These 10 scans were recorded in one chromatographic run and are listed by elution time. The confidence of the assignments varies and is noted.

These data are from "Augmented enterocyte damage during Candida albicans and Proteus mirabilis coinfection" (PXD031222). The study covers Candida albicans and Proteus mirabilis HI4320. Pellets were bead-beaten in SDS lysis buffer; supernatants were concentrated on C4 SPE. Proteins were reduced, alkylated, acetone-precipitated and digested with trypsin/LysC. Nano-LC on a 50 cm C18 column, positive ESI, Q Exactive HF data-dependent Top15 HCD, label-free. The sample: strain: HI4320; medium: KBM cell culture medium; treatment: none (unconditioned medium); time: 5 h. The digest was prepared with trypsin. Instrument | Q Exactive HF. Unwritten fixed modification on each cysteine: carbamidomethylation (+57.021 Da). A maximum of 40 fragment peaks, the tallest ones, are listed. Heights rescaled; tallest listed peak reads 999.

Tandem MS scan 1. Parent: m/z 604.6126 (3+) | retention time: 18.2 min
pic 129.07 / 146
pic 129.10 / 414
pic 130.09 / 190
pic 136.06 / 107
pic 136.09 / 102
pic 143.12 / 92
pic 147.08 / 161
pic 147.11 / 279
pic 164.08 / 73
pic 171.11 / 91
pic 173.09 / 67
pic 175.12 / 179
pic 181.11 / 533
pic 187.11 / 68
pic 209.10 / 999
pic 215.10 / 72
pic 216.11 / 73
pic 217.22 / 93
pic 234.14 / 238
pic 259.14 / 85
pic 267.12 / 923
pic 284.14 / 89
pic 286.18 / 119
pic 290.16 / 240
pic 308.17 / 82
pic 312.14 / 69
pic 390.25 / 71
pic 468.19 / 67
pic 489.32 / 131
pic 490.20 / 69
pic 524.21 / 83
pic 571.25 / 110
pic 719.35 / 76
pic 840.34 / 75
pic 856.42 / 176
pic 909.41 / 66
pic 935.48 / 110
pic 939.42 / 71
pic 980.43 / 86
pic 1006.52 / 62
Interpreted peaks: none
Likeliest peptide: not identified

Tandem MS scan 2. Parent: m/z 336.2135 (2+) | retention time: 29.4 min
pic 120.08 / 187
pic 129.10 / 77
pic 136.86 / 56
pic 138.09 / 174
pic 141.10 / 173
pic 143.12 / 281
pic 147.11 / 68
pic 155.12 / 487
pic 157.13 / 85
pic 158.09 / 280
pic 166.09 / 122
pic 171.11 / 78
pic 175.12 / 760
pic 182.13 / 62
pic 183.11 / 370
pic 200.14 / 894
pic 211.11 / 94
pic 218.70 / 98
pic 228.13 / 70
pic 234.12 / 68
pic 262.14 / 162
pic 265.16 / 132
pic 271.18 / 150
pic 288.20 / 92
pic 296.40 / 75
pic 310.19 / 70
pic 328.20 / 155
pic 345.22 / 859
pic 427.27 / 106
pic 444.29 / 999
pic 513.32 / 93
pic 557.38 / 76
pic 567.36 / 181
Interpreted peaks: 175.12 [y1+], 158.09 [y1-NH3+], 271.18 [y2-NH3+], 288.20 [y2+], 557.38 [y5+]
Likeliest peptide: GGVGILR
ID confidence: 60%
Alternatives: other (40%)

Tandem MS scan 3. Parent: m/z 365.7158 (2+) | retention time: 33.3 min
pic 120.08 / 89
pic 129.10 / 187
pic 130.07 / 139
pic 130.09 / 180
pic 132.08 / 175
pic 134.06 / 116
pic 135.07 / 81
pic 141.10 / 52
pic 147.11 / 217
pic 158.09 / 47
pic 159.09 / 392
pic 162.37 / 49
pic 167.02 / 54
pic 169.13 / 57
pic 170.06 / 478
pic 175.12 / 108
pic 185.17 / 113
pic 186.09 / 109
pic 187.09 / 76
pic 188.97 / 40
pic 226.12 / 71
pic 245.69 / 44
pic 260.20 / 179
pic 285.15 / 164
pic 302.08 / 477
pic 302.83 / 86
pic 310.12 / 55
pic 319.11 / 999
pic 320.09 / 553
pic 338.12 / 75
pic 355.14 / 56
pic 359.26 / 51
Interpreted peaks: none
Likeliest peptide: none found

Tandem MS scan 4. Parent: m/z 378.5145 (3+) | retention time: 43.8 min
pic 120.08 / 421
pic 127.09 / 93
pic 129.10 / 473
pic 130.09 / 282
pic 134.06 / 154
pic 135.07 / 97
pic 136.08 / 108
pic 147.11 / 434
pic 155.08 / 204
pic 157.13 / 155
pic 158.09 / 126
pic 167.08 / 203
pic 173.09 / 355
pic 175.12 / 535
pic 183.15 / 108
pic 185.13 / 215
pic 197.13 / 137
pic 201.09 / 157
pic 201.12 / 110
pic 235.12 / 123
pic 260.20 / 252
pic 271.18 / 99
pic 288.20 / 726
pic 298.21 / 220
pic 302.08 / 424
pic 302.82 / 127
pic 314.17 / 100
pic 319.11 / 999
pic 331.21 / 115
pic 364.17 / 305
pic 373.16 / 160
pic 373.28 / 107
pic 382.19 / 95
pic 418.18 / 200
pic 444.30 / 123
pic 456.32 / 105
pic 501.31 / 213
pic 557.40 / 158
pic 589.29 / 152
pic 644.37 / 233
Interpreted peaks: none
Likeliest peptide: unassigned

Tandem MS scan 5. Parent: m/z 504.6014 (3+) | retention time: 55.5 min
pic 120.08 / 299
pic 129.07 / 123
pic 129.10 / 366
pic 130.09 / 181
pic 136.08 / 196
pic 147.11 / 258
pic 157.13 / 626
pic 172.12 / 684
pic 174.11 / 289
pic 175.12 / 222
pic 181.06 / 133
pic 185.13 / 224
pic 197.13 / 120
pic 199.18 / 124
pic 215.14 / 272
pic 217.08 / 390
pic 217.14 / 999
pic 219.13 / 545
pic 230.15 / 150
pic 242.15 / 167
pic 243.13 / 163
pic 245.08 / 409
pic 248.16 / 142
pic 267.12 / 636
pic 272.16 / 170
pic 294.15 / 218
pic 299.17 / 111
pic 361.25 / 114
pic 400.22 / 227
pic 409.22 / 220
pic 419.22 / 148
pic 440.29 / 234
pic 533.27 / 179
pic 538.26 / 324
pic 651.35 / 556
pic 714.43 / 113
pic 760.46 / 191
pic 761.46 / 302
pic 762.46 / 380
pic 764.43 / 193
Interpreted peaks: none
Likeliest peptide: none found

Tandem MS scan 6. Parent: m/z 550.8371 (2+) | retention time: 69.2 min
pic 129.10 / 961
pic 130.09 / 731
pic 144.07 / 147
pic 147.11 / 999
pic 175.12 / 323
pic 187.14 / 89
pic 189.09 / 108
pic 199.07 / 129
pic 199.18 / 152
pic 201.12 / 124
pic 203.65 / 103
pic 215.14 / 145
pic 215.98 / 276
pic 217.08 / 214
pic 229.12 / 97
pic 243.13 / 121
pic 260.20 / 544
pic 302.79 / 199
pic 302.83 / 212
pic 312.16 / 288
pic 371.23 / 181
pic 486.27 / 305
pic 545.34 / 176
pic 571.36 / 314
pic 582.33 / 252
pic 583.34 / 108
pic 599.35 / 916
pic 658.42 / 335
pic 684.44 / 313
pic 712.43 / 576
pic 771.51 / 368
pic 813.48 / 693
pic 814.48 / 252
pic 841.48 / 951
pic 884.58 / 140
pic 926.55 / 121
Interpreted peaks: none
Likeliest peptide: unidentified

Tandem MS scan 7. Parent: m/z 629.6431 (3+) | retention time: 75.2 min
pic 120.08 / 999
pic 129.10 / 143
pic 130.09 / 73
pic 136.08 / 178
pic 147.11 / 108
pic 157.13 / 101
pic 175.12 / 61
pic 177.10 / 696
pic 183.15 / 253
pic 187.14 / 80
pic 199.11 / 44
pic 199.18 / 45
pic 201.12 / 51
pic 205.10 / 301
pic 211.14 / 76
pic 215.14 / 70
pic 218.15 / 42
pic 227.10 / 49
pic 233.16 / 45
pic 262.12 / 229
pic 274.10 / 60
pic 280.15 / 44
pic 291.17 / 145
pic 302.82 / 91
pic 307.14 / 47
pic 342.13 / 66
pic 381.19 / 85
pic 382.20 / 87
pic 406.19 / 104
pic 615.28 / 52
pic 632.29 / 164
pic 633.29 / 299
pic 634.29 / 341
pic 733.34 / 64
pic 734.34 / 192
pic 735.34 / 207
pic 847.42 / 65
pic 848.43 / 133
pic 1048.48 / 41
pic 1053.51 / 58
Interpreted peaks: none
Likeliest peptide: none found

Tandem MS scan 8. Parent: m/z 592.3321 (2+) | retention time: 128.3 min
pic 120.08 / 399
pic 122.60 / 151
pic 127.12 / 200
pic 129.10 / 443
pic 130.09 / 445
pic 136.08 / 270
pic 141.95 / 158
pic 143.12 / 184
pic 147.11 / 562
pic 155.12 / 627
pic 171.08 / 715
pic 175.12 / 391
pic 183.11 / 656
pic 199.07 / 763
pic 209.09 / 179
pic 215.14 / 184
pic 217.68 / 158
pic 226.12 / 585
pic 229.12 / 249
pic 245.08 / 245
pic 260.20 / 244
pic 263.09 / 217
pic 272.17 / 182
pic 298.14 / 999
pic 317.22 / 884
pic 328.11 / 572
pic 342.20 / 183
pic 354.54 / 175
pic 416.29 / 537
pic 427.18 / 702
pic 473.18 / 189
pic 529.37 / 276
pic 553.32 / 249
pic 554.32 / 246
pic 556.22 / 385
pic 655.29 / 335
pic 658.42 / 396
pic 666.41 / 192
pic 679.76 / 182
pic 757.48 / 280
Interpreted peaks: none
Likeliest peptide: not identified

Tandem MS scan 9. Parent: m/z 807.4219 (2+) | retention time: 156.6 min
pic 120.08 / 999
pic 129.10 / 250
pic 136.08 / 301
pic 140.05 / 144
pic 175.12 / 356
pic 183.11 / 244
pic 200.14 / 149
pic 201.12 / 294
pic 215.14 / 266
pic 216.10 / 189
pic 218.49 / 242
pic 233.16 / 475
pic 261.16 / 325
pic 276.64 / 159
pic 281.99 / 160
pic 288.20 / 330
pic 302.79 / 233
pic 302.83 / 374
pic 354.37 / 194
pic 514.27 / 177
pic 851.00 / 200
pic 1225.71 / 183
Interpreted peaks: none
Likeliest peptide: unassigned

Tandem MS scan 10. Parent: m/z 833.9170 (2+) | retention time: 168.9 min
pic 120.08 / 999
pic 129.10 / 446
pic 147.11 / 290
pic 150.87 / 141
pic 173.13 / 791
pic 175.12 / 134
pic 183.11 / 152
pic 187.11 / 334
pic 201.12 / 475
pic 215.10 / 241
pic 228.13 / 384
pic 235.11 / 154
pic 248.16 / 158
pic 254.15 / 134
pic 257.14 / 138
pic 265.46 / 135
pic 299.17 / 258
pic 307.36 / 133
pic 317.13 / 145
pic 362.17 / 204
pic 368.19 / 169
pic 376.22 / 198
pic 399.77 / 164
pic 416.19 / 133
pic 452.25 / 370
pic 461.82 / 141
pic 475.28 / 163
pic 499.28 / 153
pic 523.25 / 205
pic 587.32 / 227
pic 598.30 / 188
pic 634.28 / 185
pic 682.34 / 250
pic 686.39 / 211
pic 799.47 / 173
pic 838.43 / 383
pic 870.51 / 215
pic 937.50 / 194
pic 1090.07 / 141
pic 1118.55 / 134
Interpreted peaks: none
Likeliest peptide: no confident match